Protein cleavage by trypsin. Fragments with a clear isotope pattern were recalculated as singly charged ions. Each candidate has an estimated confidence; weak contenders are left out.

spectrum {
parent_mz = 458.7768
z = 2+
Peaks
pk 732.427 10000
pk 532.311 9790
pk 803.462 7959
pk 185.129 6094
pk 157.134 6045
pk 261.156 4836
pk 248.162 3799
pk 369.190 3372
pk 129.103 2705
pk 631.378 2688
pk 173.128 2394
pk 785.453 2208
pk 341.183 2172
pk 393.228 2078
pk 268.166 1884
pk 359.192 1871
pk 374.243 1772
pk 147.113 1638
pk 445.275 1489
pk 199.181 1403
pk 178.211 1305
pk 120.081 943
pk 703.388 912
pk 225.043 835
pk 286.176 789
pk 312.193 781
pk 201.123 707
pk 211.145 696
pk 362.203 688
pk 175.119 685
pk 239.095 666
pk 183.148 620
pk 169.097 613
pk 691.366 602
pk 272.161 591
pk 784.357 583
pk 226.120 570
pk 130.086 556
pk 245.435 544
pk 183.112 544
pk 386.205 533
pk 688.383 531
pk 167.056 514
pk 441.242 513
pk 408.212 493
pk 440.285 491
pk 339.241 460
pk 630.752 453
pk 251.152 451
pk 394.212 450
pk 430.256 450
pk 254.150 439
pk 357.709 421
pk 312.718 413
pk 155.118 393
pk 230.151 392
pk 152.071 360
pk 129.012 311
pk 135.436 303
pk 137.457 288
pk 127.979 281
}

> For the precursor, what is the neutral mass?
The m/z less the proton mass (1.00728), all multiplied by 2, is 915.539 Da.

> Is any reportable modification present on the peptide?
No modification to report.

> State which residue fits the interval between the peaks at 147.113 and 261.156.
A difference of 114.043 is observed; it matches asparagine (N), residue mass 114.043.

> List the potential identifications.
IATVSAINK - 99%

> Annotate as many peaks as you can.
y1-18 at 129.10; y1-17 at 130.09; y1 at 147.11; a2 at 157.13; internal TV-28 at 173.13; internal TV-18 at 183.11; b2 at 185.13; internal TV at 201.12; internal ATV-18 at 254.15; y2 at 261.16; b3-18 at 268.17; internal ATV at 272.16; b3 at 286.18; y7-18^2+ at 357.71; internal ATVS at 359.19; y3 at 374.24; internal SAIN at 386.21; y8-18^2+ at 393.23; y4 at 445.28; y5 at 532.31; y6 at 631.38; y7 at 732.43; y8-18 at 785.45; y8 at 803.46

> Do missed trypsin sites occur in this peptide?
Zero missed sites.

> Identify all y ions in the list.
y1, y2, y3, y4, y5, y6, y7 and y8.

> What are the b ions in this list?
b2 and b3.

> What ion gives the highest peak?
m/z: 732.427 | Ion: y7 | Description: the last 7 residues (TVSAINK), charge 1+